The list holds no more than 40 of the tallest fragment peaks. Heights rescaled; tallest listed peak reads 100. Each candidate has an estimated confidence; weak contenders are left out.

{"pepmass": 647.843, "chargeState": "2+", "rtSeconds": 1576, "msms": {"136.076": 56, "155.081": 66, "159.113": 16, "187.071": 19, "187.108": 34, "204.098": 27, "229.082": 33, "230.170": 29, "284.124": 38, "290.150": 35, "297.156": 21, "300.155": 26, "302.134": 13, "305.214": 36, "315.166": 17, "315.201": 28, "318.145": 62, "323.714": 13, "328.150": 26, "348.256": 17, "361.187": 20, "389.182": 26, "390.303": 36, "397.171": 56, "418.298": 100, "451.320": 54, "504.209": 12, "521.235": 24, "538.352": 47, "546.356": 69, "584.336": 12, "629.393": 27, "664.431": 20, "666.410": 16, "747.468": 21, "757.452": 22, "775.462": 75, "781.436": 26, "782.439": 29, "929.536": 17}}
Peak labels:
229.082,b2
284.124,int(DVS-H2O)
300.155,a3
302.134,int(DVS)
305.214,tag ion
328.150,b3
397.171,b4-H2O
451.320,y1
538.352,y2
666.410,y3
781.436,y4
Peptide matches:
1. [+42.0106]-ADVSVDQSK[+304.2071], confident, 99%
Modifications: acetylation on the N-terminus and a TMTpro tag on K9
Calculated monoisotopic mass: 1293.6737 Da
Share of listed intensity explained: 28%
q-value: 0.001
Protein match: Coiled-coil domain-containing protein 50 (Ccdc50, Q810U0)
Measured neutral mass: 1293.671 Da

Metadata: Organism: Rattus norvegicus. Sample conditions: material: whole brain. Digest: trypsin. Acquisition details: instrument Orbitrap Fusion, fragmentation HCD.